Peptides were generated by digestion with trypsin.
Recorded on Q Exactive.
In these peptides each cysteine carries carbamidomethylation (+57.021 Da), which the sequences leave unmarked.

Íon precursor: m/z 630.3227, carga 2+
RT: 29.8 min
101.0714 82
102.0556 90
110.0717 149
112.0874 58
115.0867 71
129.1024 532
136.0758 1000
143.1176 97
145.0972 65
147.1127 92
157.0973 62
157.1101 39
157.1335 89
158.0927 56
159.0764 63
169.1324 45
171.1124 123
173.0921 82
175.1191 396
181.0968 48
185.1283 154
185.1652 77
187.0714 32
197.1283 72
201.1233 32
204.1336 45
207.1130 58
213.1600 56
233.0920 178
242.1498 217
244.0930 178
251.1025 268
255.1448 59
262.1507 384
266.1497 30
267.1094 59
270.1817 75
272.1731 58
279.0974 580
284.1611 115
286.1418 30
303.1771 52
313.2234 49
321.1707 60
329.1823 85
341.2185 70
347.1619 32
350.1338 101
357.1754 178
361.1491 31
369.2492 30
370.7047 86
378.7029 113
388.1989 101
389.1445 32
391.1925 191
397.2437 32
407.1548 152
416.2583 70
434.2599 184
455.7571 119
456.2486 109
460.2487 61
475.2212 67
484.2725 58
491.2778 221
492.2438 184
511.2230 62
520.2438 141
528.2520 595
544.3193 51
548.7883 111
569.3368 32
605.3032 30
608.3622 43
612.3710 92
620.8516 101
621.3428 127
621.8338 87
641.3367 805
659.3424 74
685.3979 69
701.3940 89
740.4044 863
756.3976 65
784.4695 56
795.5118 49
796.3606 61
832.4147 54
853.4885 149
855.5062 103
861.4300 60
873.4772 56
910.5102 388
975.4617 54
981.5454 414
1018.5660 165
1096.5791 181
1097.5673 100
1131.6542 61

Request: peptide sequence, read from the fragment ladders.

Precursor m/z 630.3227 at 2+ works out to 1258.631 Da neutral mass.

y series, C-terminal end first, starting from the mass of water plus a proton (19.018):
y1 175.1191: +156.1013 = R
y2 262.1507: +87.0316 = S
y3 391.1925: +129.0418 = E
y4 528.2520: +137.0595 = H
y5 641.3367: +113.0847 = L/I
y6 740.4044: +99.0677 = V
y7 853.4885: +113.0841 = L/I
y8 910.5102: +57.0217 = G
y9 981.5454: +71.0352 = A
y10 1096.5791: +115.0337 = D
Remainder from the last y ion to MH+: 163.06 = Y

b ladder from the N-terminus, baseline proton = 1.007:
b2 279.0974: +278.0901 = a mass that would fit D + Y, or F + M, or M + M(+15.99)
b3 350.1338: +71.0364 = A
b4 407.1548: +57.0210 = G
b5 520.2438: +113.0890 = L/I

Calculated mass 1258.631 Da; matched peptide YDAGLVIHESR. The ladders do not distinguish L from I.

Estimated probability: 99%
Ion assignments: 102.06 (E immonium); 110.07 (H immonium); 112.09 (R-NH3 immonium); 136.08 (Y immonium); 143.12 (int GL-CO); 157.11 (y1-H2O); 158.09 (y1-NH3); 159.08 (int DA-CO); 171.11 (int GL); 175.12 (y1); 185.17 (int LV-CO); 187.07 (int DA); 213.16 (int LV); 242.15 (int AGL); 244.09 (int DAG); 251.10 (a2); 262.15 (y2); 267.11 (int HE); 270.18 (int GLV); 279.10 (b2); 321.17 (y5++); 341.22 (int AGLV); 350.13 (b3); 357.18 (int DAGL); 370.70 (y6++); 389.14 (b4-H2O); 391.19 (y3); 407.15 (b4); 455.76 (y8++); 491.28 (y9++); 492.24 (a5); 511.22 (y4-NH3); 520.24 (b5); 528.25 (y4); 548.79 (y10++); 641.34 (y5); 740.40 (y6); 853.49 (y7); 910.51 (y8); 981.55 (y9); 1096.58 (y10)
Apparently also in the isolation window: KLYAVVNTPVR (2+, m/z 630.38): 685.40 (y6); 784.47 (y7); 855.51 (y8); 1018.57 (y9); 1131.65 (y10)